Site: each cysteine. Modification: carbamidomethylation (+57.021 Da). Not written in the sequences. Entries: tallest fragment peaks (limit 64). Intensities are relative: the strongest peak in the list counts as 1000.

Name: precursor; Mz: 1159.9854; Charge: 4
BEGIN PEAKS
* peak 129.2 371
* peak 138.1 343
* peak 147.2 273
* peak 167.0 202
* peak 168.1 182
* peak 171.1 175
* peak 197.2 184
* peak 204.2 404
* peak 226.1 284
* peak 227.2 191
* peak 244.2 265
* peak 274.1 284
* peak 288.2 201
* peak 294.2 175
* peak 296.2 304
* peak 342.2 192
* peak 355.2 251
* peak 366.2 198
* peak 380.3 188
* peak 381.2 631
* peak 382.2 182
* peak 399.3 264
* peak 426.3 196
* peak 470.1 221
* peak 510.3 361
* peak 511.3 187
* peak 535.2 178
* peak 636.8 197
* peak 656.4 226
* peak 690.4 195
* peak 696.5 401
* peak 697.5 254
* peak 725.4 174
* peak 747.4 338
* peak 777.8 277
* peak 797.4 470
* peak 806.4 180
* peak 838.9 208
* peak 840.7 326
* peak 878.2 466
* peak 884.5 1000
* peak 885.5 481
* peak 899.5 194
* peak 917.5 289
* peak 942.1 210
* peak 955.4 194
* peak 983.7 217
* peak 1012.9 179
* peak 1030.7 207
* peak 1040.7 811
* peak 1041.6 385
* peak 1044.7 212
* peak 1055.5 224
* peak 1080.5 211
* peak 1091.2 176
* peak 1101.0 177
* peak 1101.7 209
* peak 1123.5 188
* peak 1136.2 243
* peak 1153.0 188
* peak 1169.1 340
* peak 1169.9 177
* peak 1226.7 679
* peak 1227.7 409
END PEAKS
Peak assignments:
129.2  y1-H2O
147.2  y1
226.1  b2-H2O
244.2  b2
294.2  y2
355.2  b3-H2O
381.2  y3
382.2  y3 isotope
399.3  y6 2+
510.3  y4
696.5  y5
747.4  b7
797.4  y6
840.7  y16-H3PO4 2+
878.2  b17 2+
884.5  y7
885.5  y7 isotope
899.5  b9-H2O
917.5  b9
983.7  y8
1030.7  b10
1040.7  y9
1041.6  y9 isotope
1091.2  b22 2+
1101.7  b11
1169.1  b24-H3PO4 2+
1226.7  y11
1227.7  y11 isotope
Matches:
1) DKETGTDGILAGSQEHDPGQGSSS[Phospho]PEQAGS[Phospho]PTEGEGVSTWESFK (50%)
2) DKETGTDGILAGSQEHDPGQGSS[Phospho]SPEQAGS[Phospho]PTEGEGVSTWESFK (10%)
3) DKETGTDGILAGSQEHDPGQGS[Phospho]SSPEQAGS[Phospho]PTEGEGVSTWESFK (10%)
4) other (30%)
Positional isomers that this scan does not fully resolve.
Observed mass: 4635.912 Da

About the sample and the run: Organism of origin: Homo sapiens. Conditions of this sample: material: fresh frozen brain tissue; clinical group: normal brain. The instrument in this experiment was Orbitrap Fusion Lumos. Expect fragment mass errors of up to 0.5 m/z.